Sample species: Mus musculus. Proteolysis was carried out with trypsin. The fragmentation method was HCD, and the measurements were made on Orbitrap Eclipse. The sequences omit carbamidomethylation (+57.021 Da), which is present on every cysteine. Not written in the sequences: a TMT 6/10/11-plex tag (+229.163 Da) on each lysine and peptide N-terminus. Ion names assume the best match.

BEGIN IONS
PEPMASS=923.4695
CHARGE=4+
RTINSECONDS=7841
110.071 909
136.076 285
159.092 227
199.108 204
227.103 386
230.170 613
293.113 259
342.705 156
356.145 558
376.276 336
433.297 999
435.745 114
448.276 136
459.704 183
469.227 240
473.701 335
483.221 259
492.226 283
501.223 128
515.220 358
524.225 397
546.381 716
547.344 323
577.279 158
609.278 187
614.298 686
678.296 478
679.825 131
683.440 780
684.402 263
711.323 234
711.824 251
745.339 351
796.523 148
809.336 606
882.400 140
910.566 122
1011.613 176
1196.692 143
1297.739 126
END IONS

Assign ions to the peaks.
110.071 [immonium H]; 136.076 [immonium Y]; 199.108 [int PE-28]; 227.103 [int PE]; 230.170 [tag ion]; 293.113 [int YE]; 356.145 [int PEE]; 376.276 [y1]; 433.297 [y2]; 469.227 [int PEEL]; 473.701 [b6^2]; 515.220 [b7-18^2]; 524.225 [b7^2]; 546.381 [y3]; 609.278 [b9^2]; 614.298 [b4-64]; 678.296 [b4]; 683.440 [y4]; 711.323 [b11^2]; 711.824 [b11^2 iso1]; 745.339 [b5-64]; 796.523 [y5]; 809.336 [b5]; 882.400 [b6-64]; 910.566 [y6]; 1011.613 [y7]; 1196.692 [y9]; 1297.739 [y10]

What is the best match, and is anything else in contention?
1) M(ox)GEDMHTIGFGIYEVPEELTGQTNIHLGK (98%)

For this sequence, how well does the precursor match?
Compared with the calculated m/z (923.4692), the error amounts to +0.4 ppm.

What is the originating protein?
Calpain-2 catalytic subunit (Capn2, O08529), residues 422 to 450 (other genes whose proteins hold it: 1).

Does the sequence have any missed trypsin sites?
Count: 0.

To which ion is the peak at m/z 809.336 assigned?
At m/z 809.336: b5, corresponding to the first 5 residues (MGEDM), charge 1+.